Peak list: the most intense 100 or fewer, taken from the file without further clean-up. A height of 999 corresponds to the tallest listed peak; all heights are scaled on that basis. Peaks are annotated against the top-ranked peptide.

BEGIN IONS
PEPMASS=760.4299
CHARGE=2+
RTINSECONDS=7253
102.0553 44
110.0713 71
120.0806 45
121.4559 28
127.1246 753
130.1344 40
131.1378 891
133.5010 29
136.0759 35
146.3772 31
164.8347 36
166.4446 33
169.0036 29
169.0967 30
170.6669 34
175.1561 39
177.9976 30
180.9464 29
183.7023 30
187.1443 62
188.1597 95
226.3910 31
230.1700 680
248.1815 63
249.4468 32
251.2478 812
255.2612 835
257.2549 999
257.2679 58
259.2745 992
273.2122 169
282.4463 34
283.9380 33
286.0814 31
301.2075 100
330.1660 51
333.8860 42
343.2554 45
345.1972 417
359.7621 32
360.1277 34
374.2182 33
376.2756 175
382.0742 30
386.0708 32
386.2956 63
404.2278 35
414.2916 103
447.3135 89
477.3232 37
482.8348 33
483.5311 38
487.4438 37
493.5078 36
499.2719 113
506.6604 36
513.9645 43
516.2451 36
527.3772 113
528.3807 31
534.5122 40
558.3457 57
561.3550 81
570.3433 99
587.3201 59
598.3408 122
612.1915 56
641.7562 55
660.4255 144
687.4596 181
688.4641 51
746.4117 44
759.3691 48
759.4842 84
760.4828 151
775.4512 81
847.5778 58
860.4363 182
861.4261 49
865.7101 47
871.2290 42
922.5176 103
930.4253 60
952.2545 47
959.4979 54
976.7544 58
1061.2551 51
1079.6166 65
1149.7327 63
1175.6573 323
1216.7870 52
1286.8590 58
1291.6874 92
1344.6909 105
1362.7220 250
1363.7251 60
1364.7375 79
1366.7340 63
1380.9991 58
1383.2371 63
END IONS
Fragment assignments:
ion	m/z
y1+	376.2756
y2+	447.3135
y3+	561.3550
y4+	660.4255
y5+	775.4512
y6+	922.5176
y9+	1175.6573
b1+	345.1972
b3+	499.2719
b4+	598.3408
b6+	860.4363
b7+	959.4979
a4+	570.3433
Imm-F	120.0806
whole tag	230.1700
reporter	127.1246
reporter	130.1344
reporter	131.1378
Call: [TMT6plex]-DPGVFDVNAK[TMT6plex]
P(correct): 0.99
Mods: a TMT 6/10/11-plex tag on the N-terminus and a TMT 6/10/11-plex tag on K10
Formula: C63[13C]8H112N14[15N]2O20
Precursor error: +0.3 ppm
Explained intensity: 35%
Organism: Mytilus galloprovincialis
Precursor neutral mass: 1518.845 Da
Residues the ladder does not order: P2-G3

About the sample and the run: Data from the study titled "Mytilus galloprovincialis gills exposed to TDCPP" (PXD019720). Derived from Mytilus galloprovincialis. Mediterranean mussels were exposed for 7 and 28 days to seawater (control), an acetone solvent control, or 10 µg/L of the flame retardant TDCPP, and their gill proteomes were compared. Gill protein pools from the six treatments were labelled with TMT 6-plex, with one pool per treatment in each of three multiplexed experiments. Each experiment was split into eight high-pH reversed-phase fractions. Conditions of this sample: run type: fraction series; material: gills; mixed conditions: control, solvent control (acetone) and TDCPP 10 µg/L at 7 and 28 days; extract: high pH reversed-phase peptide fraction; fraction: fraction 4. The peptides result from digestion with trypsin. Instrument for these spectra: LTQ Orbitrap Elite.